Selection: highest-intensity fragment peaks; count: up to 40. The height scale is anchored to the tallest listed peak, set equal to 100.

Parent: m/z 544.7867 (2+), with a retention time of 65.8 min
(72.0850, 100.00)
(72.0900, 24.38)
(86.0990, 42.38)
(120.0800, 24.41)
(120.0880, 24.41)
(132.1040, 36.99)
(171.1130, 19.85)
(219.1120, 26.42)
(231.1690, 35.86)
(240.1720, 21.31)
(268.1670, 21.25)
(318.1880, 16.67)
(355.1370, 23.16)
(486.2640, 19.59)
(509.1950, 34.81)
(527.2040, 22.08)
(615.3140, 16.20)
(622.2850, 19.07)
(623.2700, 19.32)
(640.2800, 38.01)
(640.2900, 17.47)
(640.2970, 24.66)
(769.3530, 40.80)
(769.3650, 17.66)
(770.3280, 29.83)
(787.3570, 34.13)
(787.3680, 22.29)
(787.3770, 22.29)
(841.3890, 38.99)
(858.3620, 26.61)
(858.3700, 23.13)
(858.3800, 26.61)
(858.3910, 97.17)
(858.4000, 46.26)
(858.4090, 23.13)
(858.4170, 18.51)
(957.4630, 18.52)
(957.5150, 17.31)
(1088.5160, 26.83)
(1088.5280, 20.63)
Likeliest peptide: AENPDIFAVI
How sure: uncertain, 50%
Next best: EENPGIFAVL - uncertain, 40%
More than one peptide fits the precursor and some of the fragments.
Neutral mass: 1087.559 Da
Peak identities, assuming the first: 86.0990 imm L/I | 120.0800 imm F | 132.1040 y1 | 231.1690 y2 | 509.1950 b5-H2O | 527.2040 b5 | 622.2850 b6-H2O | 623.2700 b6-NH3 | 640.2970 b6 | 769.3530 b7-H2O | 770.3280 b7-NH3 | 787.3570 b7 | 841.3890 b8-NH3 | 858.4000 b8 | 957.4630 b9

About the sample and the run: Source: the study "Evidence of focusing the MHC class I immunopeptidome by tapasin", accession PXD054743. The biological material was derived from Homo sapiens. The study asks whether the peptide-editing chaperone tapasin focuses the MHC class I peptide repertoire toward high-affinity ligands. MHC class I peptides were eluted from 721.220 cells engineered to express tapasin and one of three closely related allomorphs: HLA-B*44:02 (tapasin dependent), HLA-B*44:05 (tapasin independent) or HLA-B*44:05 W147A (tapasin dependent). The peptides of each line were fractionated into pools and analysed by mass spectrometry. Recorded for this sample: strain: LCL 721.220; material: B-lymphoblast cell line; genotype: HLA-B*44:05 with tapasin; extract: MHC class I immunoaffinity purified peptides, acid eluted; fraction: 6. The spectra come from peptides that were not subjected to protease digestion. The instrument was TripleTOF 5600.